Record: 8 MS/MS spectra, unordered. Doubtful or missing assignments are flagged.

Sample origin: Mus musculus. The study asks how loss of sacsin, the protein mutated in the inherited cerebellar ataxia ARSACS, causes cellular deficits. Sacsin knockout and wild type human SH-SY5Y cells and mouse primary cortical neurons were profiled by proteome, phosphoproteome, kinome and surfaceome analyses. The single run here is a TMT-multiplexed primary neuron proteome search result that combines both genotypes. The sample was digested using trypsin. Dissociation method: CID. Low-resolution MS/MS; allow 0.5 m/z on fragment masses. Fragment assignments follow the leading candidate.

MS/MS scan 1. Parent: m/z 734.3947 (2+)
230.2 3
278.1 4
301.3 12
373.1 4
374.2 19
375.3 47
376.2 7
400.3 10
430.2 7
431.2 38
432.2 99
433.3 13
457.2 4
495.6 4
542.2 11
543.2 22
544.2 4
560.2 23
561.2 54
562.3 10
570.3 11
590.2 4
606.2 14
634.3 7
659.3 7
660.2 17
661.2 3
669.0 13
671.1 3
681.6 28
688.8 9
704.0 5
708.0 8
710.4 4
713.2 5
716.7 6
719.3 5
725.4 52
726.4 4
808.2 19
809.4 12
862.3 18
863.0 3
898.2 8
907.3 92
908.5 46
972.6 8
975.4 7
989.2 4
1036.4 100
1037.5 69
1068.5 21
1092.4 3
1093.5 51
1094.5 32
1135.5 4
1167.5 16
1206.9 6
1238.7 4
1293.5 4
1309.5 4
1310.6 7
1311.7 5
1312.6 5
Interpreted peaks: y5+ = 606.2 | y9+ = 1068.5 | y10+ +V = 1167.5 | b1+ +[TMT6plex]-A = 301.3 | b2+ +V = 400.3 | b3+ +G = 457.2 | b4+ +L = 570.3 | b6+ +YE = 862.3 | b7+ +L = 975.4 | b8+ +C[Carbamidomethyl] = 1135.5 | b10+ +AS = 1293.5 | a4+ = 542.2 | precursor-H2O++ = 725.4
Sequence: [TMT6plex]-AVGLYELC[Carbamidomethyl]ASR (0.90)
Calculated mass: 1466.7754 Da
Backbone bonds with an ion: 8 of 10
From protein: Ectonucleoside triphosphate diphosphohydrolase 6 (Entpd6, Q3U0P5)
Residues: 320-330
Species: Mus musculus
Residues the ladder does not order: Y5-E6, A9-S10

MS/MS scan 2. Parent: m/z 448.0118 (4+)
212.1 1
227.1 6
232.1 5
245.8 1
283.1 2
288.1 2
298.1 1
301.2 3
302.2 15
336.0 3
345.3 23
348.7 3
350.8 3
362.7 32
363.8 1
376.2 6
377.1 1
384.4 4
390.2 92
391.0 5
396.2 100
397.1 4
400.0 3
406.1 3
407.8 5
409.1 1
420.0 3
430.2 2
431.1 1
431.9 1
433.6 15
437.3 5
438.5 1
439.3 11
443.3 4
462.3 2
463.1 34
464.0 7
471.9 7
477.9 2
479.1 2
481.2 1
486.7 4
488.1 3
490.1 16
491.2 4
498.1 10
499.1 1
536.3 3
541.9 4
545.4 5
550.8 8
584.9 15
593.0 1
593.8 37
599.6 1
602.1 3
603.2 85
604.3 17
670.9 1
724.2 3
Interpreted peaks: y1+ +K[TMT6plex] = 376.2 | y2+ +S = 463.1 | y4++ +PE = 345.3 | y7++ +ASQ = 488.1 | y8++ +N = 545.4 | y9++ +P = 593.8 | b2+ +[TMT6plex]-FL = 490.1 | b3+ +I = 603.2 | b3++ = 302.2 | y9-H2O++ = 584.9 | a2+ = 462.3 | y2+ M+1 = 464.0 | b2+ M+1 = 491.2 | b3+ M+1 = 604.3
Sequence: [TMT6plex]-FLIPNASQPESK[TMT6plex] (0.99)
Calculated mass: 1788.0187 Da
Backbone bonds with an ion: 7 of 11
From protein: 14-3-3 protein zeta/delta (Ywhaz, P63101)
Residues: 104-115
Species: Mus musculus
Residues the ladder does not order: F1-L2, A6-Q8, P9-E10

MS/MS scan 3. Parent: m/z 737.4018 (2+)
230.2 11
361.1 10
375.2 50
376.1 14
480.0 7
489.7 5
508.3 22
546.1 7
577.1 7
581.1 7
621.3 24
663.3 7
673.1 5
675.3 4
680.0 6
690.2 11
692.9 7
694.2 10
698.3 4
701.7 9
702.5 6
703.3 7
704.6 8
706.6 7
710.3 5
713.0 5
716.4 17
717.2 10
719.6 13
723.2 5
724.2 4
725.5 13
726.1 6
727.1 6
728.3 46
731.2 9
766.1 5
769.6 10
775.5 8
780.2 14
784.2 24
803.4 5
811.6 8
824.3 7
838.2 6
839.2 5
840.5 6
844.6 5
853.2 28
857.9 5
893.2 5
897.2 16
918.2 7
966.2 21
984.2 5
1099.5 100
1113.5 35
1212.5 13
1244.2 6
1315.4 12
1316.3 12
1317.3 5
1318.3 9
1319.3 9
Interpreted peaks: y3+ +LSR = 375.2 | y5+ +SD = 577.1 | y6+ +L = 690.2 | y7+ +Y = 853.2 | y9+ +FL = 1113.5 | b1+ +[TMT6plex]-M = 361.1 | b2+ +F = 508.3 | b3+ +L = 621.3 | b4+ +Y = 784.2 | b5+ +L = 897.2 | b7+ +SD = 1099.5 | b8+ +L = 1212.5 | a2+ = 480.0 | y8+ or b6-H2O+ = 966.2 | precursor-H2O++ = 728.3 | y3+ M+1 = 376.1
Sequence: [TMT6plex]-MFLYLSDLSR (0.99)
Calculated mass: 1472.7900 Da
Backbone bonds with an ion: 7 of 9
From protein: SID1 transmembrane family member 1 (Sidt1, Q6AXF6)
Residues: 422-431
Species: Mus musculus
Residues the ladder does not order: S6-D7, S9-R10

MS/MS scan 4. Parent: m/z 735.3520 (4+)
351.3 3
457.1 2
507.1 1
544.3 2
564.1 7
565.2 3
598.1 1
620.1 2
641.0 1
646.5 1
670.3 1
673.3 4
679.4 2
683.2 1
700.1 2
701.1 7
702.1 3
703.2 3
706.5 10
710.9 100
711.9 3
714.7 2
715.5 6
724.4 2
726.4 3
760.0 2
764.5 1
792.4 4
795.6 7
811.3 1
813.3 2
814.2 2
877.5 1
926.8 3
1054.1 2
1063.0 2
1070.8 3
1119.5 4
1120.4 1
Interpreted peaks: y6++ = 351.3 | y22+++ = 795.6 | b3-H3PO4+ = 457.1 | b19-H3PO4++ = 1070.8 | precursor-H3PO4++++ = 710.9
Sequence: [TMT6plex]-SAS[Phospho]YPC[Carbamidomethyl]ATPRPGAPETTALHGGFQR (0.35); alternatively [TMT6plex]-SASYPC[Carbamidomethyl]AT[Phospho]PRPGAPETTALHGGFQR (0.30); alternatively [TMT6plex]-S[Phospho]ASYPC[Carbamidomethyl]ATPRPGAPETTALHGGFQR (0.20)
Too few site-determining ions to place the modification firmly.
From protein: Autophagy-related protein 9A (Atg9a, Q68FE2)
Residues: 759-783
Species: Mus musculus

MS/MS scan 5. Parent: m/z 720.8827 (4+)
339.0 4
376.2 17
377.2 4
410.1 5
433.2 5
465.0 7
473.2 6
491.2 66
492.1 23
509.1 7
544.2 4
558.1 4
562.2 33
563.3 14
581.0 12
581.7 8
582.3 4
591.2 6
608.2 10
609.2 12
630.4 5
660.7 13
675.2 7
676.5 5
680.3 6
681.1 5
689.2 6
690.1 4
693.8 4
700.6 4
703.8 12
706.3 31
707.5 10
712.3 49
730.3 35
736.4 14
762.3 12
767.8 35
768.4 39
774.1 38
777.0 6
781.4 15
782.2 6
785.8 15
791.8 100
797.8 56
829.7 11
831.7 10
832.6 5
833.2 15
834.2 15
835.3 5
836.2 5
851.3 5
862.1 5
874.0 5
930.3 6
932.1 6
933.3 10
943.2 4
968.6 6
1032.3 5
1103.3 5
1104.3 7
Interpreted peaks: y1+ +K[TMT6plex] = 376.2 | y2+ +D = 491.2 | y3+ +A = 562.2 | y4+ +L = 675.2 | b11++ = 689.2 | b13++ +AL = 781.4 | b14++ +T = 831.7 | y2-H2O+ = 473.2 | y3-H2O+ = 544.2 | y1+ M+1 = 377.2 | y2+ M+1 = 492.1 | y3+ M+1 = 563.3
Sequence: [TMT6plex]-SLQADTTNTDTALTTLEEALADK[TMT6plex] (0.90)
Calculated mass: 2879.5017 Da
Backbone bonds with an ion: 7 of 22
From protein: ELKS/Rab6-interacting/CAST family member 1 (Erc1, Q99MI1)
Residues: 603-625
Species: Mus musculus
Residues the ladder does not order: S1-T11, A12-L13, T15-A19

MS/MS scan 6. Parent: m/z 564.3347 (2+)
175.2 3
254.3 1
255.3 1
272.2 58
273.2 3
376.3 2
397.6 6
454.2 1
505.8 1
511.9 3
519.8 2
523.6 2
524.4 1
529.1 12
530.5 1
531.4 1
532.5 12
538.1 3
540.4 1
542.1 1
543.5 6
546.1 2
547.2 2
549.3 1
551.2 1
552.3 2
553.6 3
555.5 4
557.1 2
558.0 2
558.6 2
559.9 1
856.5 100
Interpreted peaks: y1+ +R = 175.2 | y2+ +P = 272.2 | b6+ = 856.5 | a3+ = 529.1 | precursor-H2O++ = 555.5
Sequence: [TMT6plex]-EVVIADPR (0.75); alternatively another sequence or form (0.25)

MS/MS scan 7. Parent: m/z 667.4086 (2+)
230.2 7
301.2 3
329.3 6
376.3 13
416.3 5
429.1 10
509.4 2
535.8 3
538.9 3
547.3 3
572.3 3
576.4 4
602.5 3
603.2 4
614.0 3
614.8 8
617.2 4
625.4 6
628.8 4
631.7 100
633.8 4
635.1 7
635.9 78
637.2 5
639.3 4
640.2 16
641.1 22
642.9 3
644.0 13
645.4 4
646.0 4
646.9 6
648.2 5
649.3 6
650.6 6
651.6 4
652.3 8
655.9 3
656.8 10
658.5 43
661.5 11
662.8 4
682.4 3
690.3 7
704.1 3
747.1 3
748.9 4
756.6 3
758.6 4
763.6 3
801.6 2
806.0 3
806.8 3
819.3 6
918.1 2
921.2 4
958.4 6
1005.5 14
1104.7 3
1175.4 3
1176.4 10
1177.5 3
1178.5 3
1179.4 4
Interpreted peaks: y1+ +K[TMT6plex] = 376.3 | y3+ +SL = 576.4 | y4+ +N = 690.3 | y5+ +E = 819.3 | y7+ +SV = 1005.5 | b1+ +[TMT6plex]-V = 329.3 | b2+ +S = 416.3 | b4+ +VE = 644.0 | b7+ +NSL = 958.4 | a1+ = 301.2 | precursor-H2O++ = 658.5
Sequence: [TMT6plex]-VSVENSLK[TMT6plex] (0.99)
Calculated mass: 1332.8019 Da
Backbone bonds with an ion: 6 of 7
From protein: Lysine-rich nucleolar protein 1 (Knop1, Q9Z2Q2)
Residues: 235-242
Species: Mus musculus
Residues the ladder does not order: S6-L7

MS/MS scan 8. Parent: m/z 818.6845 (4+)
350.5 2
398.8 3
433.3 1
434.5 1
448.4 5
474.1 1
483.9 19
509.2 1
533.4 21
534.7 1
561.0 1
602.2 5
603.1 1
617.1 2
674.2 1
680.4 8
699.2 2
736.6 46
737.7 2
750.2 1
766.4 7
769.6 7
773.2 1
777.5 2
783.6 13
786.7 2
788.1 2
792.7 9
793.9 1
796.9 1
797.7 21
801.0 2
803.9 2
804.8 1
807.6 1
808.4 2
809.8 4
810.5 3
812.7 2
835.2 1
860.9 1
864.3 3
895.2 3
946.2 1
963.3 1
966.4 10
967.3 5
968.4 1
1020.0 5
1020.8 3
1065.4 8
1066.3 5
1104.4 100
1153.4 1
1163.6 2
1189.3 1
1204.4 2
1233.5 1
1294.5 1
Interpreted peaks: y19++ = 1020.0 | y19+++ = 680.4 | y21++ +PA = 1104.4 | y21+++ = 736.6 | b3+ +[TMT6plex]-WGE = 602.2 | b4+ +P = 699.2 | b6+ +PV = 895.2 | b7+ +A = 966.4 | b7++ = 483.9 | b8+ +V = 1065.4 | b8++ or y15-NH3+++ = 533.4 | b3+ M+1 = 603.1 | b7+ M+1 = 967.3 | b8+ M+1 = 1066.3
Sequence: [TMT6plex]-WGEPPVAVPAPQQADGNPDVPPPRPLQGR (0.90)
Calculated mass: 3270.7101 Da
Backbone bonds with an ion: 6 of 28
From protein: Chromodomain helicase DNA binding protein 3 (Chd3, B1AR17)
Residues: 569-597
Species: Mus musculus
Residues the ladder does not order: W1-E3, P5-V6, P9-A10, P11-R29